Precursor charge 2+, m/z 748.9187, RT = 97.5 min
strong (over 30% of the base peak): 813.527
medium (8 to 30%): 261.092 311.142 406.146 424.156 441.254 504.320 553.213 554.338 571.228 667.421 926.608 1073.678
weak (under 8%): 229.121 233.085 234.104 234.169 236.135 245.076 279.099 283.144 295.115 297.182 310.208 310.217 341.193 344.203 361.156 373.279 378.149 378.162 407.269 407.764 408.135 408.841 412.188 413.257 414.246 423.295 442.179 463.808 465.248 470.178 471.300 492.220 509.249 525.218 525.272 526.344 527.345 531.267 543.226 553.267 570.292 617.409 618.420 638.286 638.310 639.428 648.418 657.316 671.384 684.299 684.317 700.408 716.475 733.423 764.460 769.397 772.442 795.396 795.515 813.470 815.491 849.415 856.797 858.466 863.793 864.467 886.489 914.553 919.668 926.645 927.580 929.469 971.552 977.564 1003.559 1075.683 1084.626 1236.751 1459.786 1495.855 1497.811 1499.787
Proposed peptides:
* EMYFIPVIMILK	firm
Modified residues: none
Error: +3.1 ppm
Bond coverage: 8 of 11
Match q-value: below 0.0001
Fragment assignments: y7 = 813.527, y8 = 926.608, b3 = 424.156, internal PVIMI = 554.338, internal PVIM = 441.254, b3-H2O = 406.146, b4 = 571.228, y9 = 1073.678, y4 = 504.320, internal YF = 311.142, internal PVIMIL = 667.421, b2 = 261.092, b4-H2O = 553.213, a4 = 543.226, internal YF-CO = 283.144, y10 = 1236.751, y5 = 617.409, internal MYF = 442.179, y6 = 716.475, y3 = 373.279, y7++ = 407.269, internal IMIL = 471.300, internal IPVI = 423.295, y8++ = 463.808, b5 = 684.299, internal VIM = 344.203

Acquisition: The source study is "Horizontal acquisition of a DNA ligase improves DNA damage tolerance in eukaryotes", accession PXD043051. In terms of species, the sample is from Adineta vaga. Sample details: material: whole animal soluble protein extract. Protease for the digest: trypsin. These spectra were measured on timsTOF Pro.